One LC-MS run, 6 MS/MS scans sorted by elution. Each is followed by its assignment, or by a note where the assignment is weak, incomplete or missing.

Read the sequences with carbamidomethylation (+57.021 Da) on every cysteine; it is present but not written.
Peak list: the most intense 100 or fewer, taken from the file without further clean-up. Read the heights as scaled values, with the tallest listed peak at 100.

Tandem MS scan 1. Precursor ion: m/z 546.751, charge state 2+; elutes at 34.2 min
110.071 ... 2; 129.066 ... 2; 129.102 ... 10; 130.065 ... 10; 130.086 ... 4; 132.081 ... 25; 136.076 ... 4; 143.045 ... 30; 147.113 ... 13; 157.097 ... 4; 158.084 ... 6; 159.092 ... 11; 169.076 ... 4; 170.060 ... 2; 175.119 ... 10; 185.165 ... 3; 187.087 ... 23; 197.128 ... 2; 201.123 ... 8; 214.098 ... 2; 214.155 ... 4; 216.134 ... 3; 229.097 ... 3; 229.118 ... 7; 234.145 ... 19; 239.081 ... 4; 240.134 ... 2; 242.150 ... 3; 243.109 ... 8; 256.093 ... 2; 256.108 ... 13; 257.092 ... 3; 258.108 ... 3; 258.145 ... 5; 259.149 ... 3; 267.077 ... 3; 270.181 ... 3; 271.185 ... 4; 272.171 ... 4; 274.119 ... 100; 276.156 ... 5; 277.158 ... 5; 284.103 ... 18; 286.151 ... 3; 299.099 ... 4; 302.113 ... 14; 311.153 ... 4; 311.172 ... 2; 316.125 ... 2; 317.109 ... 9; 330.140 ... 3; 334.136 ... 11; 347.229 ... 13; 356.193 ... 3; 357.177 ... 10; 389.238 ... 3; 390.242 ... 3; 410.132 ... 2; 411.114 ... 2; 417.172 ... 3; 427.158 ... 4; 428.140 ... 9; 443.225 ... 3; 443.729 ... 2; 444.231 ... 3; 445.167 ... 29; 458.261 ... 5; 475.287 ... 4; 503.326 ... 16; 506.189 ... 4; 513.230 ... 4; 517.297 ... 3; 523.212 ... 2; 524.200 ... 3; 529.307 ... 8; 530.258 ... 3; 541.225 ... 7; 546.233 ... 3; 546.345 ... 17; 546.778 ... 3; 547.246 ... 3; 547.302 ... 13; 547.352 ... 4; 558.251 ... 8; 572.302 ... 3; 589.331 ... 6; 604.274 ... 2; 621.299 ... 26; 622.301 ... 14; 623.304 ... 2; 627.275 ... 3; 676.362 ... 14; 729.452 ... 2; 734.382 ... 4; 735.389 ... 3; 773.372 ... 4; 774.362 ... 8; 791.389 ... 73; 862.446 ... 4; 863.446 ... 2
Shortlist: {"DWN(deam)SNQISK": "99%"}
From protein: Chymotrypsin-like elastase family member 2A (CELA2A, P08217) | Location: 110-118 | Species: Homo sapiens
Assigned peaks: y1-H2O (129.102), y1-NH3 (130.086), y1 (147.113), imm. W (159.092), internal IS (201.123), internal QI-CO (214.155), y2-H2O (216.134), y2 (234.145), internal QI (242.150), internal NQ (243.109), a2 (274.119), b2-H2O (284.103), internal N(deam)SN-H2O (299.099), b2 (302.113), internal N(deam)SN (317.109), internal SNQ (330.140), y3 (347.229), internal NQI (356.193), internal SNQI (443.225), internal N(deam)SNQ (445.167), y4-NH3 (458.261), y4 (475.287), y5-NH3 (572.302), y5 (589.331), y6 (676.362), y7-H2O (773.372), y7-NH3 (774.362), y7 (791.389)

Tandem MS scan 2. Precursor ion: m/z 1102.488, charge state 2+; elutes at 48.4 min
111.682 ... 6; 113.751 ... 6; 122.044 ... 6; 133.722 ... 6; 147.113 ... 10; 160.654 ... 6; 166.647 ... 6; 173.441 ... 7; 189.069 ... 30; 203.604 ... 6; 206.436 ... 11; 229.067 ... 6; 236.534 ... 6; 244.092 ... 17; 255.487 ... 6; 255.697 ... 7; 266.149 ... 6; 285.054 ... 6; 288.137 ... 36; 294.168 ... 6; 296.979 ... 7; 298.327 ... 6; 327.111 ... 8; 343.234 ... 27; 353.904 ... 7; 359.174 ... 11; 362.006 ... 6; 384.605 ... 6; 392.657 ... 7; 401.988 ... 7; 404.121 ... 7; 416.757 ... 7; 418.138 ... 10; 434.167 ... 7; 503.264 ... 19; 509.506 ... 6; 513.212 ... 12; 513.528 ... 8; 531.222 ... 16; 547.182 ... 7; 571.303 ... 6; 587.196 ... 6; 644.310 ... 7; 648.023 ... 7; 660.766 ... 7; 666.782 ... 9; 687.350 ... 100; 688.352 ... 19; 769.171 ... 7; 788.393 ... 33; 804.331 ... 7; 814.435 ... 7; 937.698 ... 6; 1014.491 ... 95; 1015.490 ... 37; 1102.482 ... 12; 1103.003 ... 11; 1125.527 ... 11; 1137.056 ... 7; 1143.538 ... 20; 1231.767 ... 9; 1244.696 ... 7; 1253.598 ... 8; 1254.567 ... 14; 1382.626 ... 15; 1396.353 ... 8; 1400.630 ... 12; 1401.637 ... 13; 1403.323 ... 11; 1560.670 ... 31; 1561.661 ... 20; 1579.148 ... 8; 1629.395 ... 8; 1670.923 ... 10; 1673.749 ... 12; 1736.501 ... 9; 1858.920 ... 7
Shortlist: {"MGVAGDICEQEPETPSCPVK": "99%"}
From protein: Perilipin-5 (PLIN5, Q00G26) | Location: 435-454 | Species: Homo sapiens
Assigned peaks: y1 (147.113), b2 (189.069), internal AGD (244.092), b3 (288.137), y3 (343.234), b4 (359.174), internal CEQ (418.138), y4 (503.264), b6-H2O (513.212), b6 (531.222), internal CEQE (547.182), b7 (644.310), y6 (687.350), y6 iso1 (688.352), y7 (788.393), b8 (804.331), y9 (1014.491), y9 iso1 (1015.490), parent(2+) (1102.482), y10-H2O (1125.527), y10 (1143.538), y11-NH3 (1254.567), y12-H2O (1382.626), y12 (1400.630), y12 iso1 (1401.637), y13 (1560.670), y13 iso1 (1561.661), y14 (1673.749)

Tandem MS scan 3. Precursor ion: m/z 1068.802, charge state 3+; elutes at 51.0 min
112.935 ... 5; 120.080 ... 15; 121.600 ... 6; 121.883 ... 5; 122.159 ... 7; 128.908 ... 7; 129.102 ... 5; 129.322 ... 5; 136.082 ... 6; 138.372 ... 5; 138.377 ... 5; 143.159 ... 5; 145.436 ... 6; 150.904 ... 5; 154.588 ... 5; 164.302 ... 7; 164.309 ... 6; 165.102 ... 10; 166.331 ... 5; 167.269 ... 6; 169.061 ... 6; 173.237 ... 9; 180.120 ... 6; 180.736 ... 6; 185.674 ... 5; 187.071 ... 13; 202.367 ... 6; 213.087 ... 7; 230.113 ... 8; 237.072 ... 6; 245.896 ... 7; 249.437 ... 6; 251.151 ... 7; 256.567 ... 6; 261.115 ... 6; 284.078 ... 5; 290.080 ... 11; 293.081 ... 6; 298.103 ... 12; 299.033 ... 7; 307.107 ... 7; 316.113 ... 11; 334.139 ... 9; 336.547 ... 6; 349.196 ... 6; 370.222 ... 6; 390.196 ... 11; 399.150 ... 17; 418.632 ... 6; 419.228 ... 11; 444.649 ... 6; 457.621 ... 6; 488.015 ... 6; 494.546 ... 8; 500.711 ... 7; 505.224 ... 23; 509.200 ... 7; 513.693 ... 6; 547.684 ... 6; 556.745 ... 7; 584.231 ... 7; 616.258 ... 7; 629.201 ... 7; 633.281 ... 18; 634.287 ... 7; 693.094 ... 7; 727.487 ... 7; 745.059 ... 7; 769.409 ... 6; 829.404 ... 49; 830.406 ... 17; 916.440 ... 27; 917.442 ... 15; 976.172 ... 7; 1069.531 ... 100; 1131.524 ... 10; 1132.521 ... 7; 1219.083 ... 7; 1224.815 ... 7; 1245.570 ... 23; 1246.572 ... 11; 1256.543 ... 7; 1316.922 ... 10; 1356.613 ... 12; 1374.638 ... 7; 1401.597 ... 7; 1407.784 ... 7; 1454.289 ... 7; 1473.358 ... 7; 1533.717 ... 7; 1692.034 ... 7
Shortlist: {"EGETQGVAFEHESPADFQNSQSPVQDQDK": "90%"}
From protein: RNA-binding protein 6 (RBM6, P78332) | Location: 341-369 | Species: Homo sapiens
Assigned peaks: imm. F (120.080), y1-H2O (129.102), b2-H2O (169.061), b2 (187.071), b3-H2O (298.103), b3 (316.113), internal ADF (334.139), y3 (390.196), b4-H2O (399.150), y4 (505.224), b6-H2O (584.231), y5-NH3 (616.258), y5 (633.281), y5 iso1 (634.287), y7 (829.404), y7 iso1 (830.406), y8 (916.440), y8 iso1 (917.442), y10 (1131.524), y10 iso1 (1132.521), y11 (1245.570), y11 iso1 (1246.572), y12-NH3 (1356.613), b13 (1401.597)

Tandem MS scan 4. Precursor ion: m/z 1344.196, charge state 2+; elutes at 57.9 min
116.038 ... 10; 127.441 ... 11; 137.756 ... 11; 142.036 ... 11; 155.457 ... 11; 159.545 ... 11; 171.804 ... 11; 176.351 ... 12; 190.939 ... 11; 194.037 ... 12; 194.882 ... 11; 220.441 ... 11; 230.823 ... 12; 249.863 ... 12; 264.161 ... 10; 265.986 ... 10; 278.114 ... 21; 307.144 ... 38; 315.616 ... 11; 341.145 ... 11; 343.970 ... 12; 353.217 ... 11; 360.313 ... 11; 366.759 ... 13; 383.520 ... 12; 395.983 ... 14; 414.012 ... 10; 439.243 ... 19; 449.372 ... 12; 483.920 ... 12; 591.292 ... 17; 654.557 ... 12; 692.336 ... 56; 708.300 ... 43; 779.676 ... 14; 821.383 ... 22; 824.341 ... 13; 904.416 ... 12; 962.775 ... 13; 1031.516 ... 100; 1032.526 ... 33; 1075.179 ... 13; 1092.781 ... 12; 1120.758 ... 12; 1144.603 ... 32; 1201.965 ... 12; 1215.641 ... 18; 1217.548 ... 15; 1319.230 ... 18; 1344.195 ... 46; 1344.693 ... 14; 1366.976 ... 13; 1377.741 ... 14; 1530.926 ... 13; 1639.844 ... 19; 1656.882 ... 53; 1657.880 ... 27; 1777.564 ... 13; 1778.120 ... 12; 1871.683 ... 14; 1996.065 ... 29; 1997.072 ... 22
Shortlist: {"YNANKTPDKLQQAALPLLSNAECK": "90%"}
Assigned peaks: b2 (278.114), y2 (307.144), internal AALP (353.217), b5 (591.292), b6 (692.336), y6 (708.300), y7 (821.383), b8 (904.416), y9 (1031.516), y9 iso1 (1032.526), y10 (1144.603), y11 (1215.641), parent(2+) (1344.195), parent(2+) iso1 (1344.693), b15-NH3 (1639.844), b15 (1656.882), b15 iso1 (1657.880), y18 (1996.065), y18 iso1 (1997.072)

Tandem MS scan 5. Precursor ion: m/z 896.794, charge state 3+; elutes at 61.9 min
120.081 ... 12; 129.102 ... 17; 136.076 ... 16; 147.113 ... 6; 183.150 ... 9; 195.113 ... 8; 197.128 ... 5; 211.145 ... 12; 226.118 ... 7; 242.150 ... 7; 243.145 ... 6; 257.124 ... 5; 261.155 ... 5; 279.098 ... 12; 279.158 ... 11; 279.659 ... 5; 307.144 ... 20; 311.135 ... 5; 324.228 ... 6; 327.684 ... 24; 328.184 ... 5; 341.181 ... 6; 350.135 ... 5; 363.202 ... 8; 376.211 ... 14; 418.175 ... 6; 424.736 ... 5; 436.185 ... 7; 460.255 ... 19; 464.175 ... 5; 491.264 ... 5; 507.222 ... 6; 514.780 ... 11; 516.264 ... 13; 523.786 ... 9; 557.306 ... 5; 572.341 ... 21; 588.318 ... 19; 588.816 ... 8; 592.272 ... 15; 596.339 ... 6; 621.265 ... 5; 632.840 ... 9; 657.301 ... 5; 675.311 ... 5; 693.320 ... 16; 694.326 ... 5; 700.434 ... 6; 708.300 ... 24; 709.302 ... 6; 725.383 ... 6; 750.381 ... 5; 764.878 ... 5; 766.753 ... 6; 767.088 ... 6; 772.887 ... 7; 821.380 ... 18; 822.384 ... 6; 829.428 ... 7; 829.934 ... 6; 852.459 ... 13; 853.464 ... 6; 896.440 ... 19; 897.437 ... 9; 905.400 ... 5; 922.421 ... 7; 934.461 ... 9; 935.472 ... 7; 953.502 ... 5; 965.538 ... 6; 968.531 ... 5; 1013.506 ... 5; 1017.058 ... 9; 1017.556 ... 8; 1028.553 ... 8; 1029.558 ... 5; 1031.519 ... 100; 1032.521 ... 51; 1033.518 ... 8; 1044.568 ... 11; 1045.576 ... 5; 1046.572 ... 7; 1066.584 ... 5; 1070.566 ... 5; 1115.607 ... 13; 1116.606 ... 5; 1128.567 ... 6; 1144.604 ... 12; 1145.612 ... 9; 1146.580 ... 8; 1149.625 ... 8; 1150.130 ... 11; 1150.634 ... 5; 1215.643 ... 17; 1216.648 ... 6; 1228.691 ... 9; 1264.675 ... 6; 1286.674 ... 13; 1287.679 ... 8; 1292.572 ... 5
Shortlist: {"YN(deam)ANKTPDKLQQAALPLLSNAECK": "99%"}
Assigned peaks: y1-H2O (129.102), imm. Y (136.076), y1 (147.113), internal LP-CO (183.150), internal LP (211.145), internal LQ (242.150), internal NK (243.145), internal QQ (257.124), b2 (279.098), y2 (307.144), y5(2+) (311.135), internal LPL (324.228), internal PDK (341.181), b3 (350.135), y3-H2O (418.175), y3 (436.185), b4 (464.175), y4 (507.222), y9(2+) (516.264), b5 (592.272), internal PLLSNA (596.339), y5 (621.265), b6-H2O (675.311), b6 (693.320), b6 iso1 (694.326), y6 (708.300), y6 iso1 (709.302), b14(2+) (772.887), y7 (821.380), y7 iso1 (822.384), b15(2+) (829.428), b15(2+) iso1 (829.934), b8 (905.400), y8 (934.461), y8 iso1 (935.472), y9-H2O (1013.506), y9 (1031.519), y9 iso1 (1032.521), y9 iso2 (1033.518), b10-H2O (1128.567), y10 (1144.604), y10 iso1 (1145.612), b10 (1146.580), y11 (1215.643), y11 iso1 (1216.648), y12 (1286.674), y12 iso1 (1287.679)

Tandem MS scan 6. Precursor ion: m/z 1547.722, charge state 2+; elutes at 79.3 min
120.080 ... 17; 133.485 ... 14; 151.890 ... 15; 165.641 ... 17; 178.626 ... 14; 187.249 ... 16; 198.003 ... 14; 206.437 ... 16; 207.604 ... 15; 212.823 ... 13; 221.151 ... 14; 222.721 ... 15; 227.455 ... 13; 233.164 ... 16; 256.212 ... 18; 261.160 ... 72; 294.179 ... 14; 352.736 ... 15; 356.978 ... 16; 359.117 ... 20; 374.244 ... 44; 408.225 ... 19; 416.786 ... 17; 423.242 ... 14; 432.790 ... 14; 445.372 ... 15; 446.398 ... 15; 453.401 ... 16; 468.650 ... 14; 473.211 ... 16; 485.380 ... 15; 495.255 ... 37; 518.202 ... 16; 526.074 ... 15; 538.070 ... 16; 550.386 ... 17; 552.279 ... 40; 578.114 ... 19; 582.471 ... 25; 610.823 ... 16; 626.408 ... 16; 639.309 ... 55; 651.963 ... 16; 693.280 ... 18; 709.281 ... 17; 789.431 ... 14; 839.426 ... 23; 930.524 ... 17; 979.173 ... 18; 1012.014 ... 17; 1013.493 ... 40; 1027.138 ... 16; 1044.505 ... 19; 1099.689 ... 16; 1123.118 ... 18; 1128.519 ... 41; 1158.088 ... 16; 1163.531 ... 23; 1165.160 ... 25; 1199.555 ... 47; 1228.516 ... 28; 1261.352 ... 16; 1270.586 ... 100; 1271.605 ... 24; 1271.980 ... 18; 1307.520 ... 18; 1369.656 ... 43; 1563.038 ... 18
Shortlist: {"FLLYTNENPN(deam)NFQEVAADSSSISGSNFK": "20%", "FLLYTNENPNN(deam)FQEVAADSSSISGSNFK": "20%", "FLLYTN(deam)ENPNNFQEVAADSSSISGSNFK": "15%", "FLLYTNENPNNFQ(deam)EVAADSSSISGSNFK": "15%"}
Assigned peaks for the first candidate: imm. F (120.080), a2 (233.164), b2 (261.160), y2 (294.179), b3 (374.244), y3 (408.225), y4 (495.255), y5 (552.279), y6 (639.309), y8 (839.426), y10 (1013.493), y11 (1128.519), y12 (1199.555), y13 (1270.586), y14 (1369.656)

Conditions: Species: Homo sapiens. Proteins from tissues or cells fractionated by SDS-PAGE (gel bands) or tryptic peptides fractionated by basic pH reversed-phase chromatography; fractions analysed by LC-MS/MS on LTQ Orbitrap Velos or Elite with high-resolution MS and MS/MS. Recorded for this sample: clinical group: histologically normal; time: adult; material: pancreas; extract: basic reversed-phase peptide fractionation; method: basic reversed-phase fractionation, LTQ Orbitrap Elite; fraction: 19. The protein sample was treated with trypsin for digestion. Fragmented by HCD.